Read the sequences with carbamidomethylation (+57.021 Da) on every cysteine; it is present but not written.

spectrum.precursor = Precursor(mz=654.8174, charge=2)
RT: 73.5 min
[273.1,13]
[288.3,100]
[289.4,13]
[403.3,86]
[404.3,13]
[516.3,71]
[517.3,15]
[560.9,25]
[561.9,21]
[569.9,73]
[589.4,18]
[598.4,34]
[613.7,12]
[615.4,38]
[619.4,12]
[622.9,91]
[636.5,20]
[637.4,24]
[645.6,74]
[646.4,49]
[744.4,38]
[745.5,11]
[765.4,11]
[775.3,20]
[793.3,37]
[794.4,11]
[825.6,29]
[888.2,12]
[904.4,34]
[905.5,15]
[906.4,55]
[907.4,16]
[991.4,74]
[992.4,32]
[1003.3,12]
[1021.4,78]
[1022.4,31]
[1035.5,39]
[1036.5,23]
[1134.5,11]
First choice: LGM(+15.99)SCEVIDLR (0.99)
PTMs: oxidation on M3 | Theoretical neutral mass: 1307.6214 Da | Precursor mass error: -0.8 ppm | Explained intensity: 73% | Measured neutral mass: 1307.620 Da | Stretches of unproven order: none
Identified fragments: [(288.3, "y(2)"), (403.3, "y(3)"), (404.3, "y(3) 13C"), (516.3, "y(4)"), (517.3, "y(4) 13C"), (560.9, "y(9)-H2O^2"), (569.9, "y(9)^2"), (589.4, "y(10)-H2O^2"), (598.4, "y(10)^2"), (615.4, "y(5)"), (645.6, "precursor-H2O^2"), (744.4, "y(6)"), (745.5, "y(6) 13C"), (775.3, "b(7)-H2O"), (793.3, "b(7)"), (794.4, "b(7) 13C"), (904.4, "y(7)"), (905.5, "y(7) 13C"), (906.4, "b(8)"), (907.4, "b(8) 13C"), (991.4, "y(8)"), (992.4, "y(8) 13C"), (1003.3, "b(9)-H2O"), (1021.4, "b(9)"), (1022.4, "b(9) 13C"), (1134.5, "b(10)")]

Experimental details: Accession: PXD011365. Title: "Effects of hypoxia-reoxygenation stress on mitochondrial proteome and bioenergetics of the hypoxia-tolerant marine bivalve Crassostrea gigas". The analysed material came from Magallana gigas. Experimental condition: material: gill mitochondria; extract: phosphoprotein-enriched mitochondrial proteins. Digestion: trypsin. Fragmentation: CID. Low-resolution MS/MS; allow 0.5 m/z on fragment masses.